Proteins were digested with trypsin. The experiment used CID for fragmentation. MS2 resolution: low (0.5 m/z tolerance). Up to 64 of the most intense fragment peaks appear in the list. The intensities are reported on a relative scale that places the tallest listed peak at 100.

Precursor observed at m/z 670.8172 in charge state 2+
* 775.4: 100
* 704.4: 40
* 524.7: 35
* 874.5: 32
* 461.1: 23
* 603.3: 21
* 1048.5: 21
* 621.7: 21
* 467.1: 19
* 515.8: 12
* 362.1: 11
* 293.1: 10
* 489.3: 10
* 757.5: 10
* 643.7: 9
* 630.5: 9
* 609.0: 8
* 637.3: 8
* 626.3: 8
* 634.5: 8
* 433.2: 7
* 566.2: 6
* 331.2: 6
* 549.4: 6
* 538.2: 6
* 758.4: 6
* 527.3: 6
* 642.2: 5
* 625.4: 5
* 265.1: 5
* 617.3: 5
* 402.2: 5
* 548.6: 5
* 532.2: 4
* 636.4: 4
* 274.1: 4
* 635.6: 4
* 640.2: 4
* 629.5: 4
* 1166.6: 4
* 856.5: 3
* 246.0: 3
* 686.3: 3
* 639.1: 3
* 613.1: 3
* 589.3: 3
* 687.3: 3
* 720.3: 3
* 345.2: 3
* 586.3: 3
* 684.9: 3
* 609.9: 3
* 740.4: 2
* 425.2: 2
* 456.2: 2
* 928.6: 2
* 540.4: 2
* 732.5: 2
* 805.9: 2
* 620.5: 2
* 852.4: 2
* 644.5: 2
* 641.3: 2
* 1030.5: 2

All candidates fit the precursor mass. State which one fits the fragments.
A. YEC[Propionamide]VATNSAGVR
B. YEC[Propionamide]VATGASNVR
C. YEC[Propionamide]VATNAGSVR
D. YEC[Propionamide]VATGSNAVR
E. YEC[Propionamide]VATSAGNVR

Choice A, YEC[Propionamide]VATNSAGVR. Ion types: b and y; matched: 17 for A, 13 for B, 15 for C, 14 for D and 14 for E.

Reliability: very likely, 90%
Ions assigned: 775.4 -> y8; 704.4 -> y7; 524.7 -> y10++; 874.5 -> y9; 603.3 -> y6; 1048.5 -> y10; 467.1 -> b3; 515.8 -> y10-H2O++; 293.1 -> b2; 489.3 -> y5; 637.3 -> b5; 566.2 -> b4; 331.2 -> y3; 538.2 -> a4; 265.1 -> a2; 402.2 -> y4; 274.1 -> y2; 1166.6 -> b11; 856.5 -> y9-H2O; 686.3 -> y7-H2O; 589.3 -> y11++; 720.3 -> b6-H2O; 586.3 -> y6-NH3; 852.4 -> b7; 1030.5 -> y10-H2O